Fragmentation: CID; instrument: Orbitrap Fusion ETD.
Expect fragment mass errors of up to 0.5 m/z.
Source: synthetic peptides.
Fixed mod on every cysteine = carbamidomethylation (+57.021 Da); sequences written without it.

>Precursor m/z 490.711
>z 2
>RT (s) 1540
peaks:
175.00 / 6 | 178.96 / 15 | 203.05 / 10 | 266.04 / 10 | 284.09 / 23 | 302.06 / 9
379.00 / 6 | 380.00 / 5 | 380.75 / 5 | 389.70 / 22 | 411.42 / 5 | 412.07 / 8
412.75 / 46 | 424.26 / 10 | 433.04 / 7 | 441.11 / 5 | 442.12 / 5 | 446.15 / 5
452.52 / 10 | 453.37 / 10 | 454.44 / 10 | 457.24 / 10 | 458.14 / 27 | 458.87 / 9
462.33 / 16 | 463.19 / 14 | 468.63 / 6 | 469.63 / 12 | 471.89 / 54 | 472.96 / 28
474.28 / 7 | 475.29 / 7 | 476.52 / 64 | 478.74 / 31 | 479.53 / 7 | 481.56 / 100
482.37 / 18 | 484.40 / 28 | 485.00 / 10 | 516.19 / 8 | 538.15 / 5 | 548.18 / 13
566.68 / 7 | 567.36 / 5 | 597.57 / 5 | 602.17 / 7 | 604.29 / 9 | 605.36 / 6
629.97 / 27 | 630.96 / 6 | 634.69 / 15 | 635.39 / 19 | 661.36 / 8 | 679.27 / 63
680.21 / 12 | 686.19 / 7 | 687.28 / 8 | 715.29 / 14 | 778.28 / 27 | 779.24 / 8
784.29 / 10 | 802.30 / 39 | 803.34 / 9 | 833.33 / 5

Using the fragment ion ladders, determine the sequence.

Given a precursor m/z of 490.711 and a charge of 2+, the neutral mass equals 979.407 Da.

Series: y; read from: C-terminus; start: water plus a proton (19.018):
y1 178.96: +159.94 = C(+57.02)
y2 266.04: +87.08 = S
y3 379.00: +112.96 = L/I
y4 516.19: +137.19 = H
y5 679.27: +163.08 = Y
y6 778.28: +99.01 = V
Subtract the last y ion from the whole peptide (MH+): 202.13 = a mass that would fit A + M, or D + S, or T + T

b series, read from the N-terminus, beginning at a proton (1.007):
b2 203.05: +202.04 = a mass that would fit A + M, or D + S, or T + T
b3 302.06: +99.01 = V
b5 602.17: +300.11 = a mass that would fit H + Y, or N + W
b6 715.29: +113.12 = L/I
b7 802.30: +87.01 = S
Mass difference, last b ion to MH+ minus H2O: 160.10 = C(+57.02)

What the steps support is <gap 202.04>VYHLSC; they leave the rest open. Any L could be I.

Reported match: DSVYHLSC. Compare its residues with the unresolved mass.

- DS: calculated 202.059, observed 202.04
Calculated mass 979.407 Da; observed 979.407 Da.

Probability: 0.99
Fragment annotation:
178.96 y1
266.04 y2
379.00 y3
516.19 y4
679.27 y5
778.28 y6
389.70 y6²⁺
203.05 b2
302.06 b3
602.17 b5
715.29 b6
802.30 b7
284.09 b3-H2O
784.29 b7-H2O
175.00 a2
687.28 a6
481.56 precursor-H2O²⁺
680.21 y5+i
779.24 y6+i
803.34 b7+i